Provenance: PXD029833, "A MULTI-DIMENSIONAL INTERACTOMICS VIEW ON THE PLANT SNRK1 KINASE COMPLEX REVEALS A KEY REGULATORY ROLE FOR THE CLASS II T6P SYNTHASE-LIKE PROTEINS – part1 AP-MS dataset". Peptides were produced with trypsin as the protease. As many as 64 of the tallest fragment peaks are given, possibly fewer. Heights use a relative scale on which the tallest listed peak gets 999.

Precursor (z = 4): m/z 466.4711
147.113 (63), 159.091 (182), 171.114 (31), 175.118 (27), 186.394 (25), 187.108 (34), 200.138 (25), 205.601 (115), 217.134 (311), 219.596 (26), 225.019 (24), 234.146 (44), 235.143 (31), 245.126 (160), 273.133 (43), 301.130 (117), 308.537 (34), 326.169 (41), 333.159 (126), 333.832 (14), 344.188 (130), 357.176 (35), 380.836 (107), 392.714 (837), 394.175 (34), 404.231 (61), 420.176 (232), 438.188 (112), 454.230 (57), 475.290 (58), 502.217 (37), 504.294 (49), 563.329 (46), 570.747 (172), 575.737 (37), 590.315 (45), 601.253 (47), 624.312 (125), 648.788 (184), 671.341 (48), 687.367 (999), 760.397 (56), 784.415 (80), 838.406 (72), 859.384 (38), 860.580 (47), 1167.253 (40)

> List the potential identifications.
* HYHYVSTHDVGYWAK: very high, 99%

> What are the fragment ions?
m/z 147.11: y1
m/z 404.23: y3
m/z 624.31: y5
m/z 838.41: y7
m/z 357.18: y12⁴⁺
m/z 301.13: b2
m/z 438.19: b3
m/z 219.60: b3²⁺
m/z 601.25: b4
m/z 394.18: b6²⁺
m/z 570.75: b9²⁺
m/z 380.84: b9³⁺
m/z 648.79: b11²⁺
m/z 200.14: y2-H2O
m/z 420.18: b3-H2O
m/z 273.13: a2
m/z 159.09: imm W